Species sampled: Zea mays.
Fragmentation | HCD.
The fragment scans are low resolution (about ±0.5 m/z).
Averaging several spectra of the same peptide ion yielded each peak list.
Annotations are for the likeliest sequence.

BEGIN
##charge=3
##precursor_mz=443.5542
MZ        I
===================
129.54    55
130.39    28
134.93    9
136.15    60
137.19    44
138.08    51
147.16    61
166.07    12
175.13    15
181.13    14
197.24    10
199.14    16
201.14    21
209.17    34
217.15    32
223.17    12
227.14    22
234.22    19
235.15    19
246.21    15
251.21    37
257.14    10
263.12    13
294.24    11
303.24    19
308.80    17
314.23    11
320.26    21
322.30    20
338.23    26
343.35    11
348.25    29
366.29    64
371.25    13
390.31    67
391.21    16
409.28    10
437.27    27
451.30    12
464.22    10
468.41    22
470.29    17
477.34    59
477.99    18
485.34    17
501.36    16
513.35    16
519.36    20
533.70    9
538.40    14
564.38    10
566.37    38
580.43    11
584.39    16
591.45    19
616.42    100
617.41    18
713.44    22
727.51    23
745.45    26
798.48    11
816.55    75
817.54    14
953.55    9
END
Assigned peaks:
616.42,y6
816.55,y8
390.31,y4
147.16,y1
477.34,y9 2+
566.37,b5-H2O
348.25,a3 or b6-H2O 2+
745.45,y7
713.44,b6
519.36,y5
235.15,a2
303.24,y3
591.45,y11 2+
617.41,y6 13C
308.80,y6 2+
485.34,a4
470.29,b8 2+
391.21,y4 13C
501.36,y5-H2O
584.39,b5
513.35,b4
246.21,y2
817.54,y8 13C
263.12,b2
953.55,y9
Proposed peptides:
  FDLHAEPESGVK - near certain, 99%
PTMs: none | Molecular formula: C59H89N15O20 | Calculated monoisotopic mass: 1327.6408 Da | Intensity explained: 46% | Order not shown by the fragments: none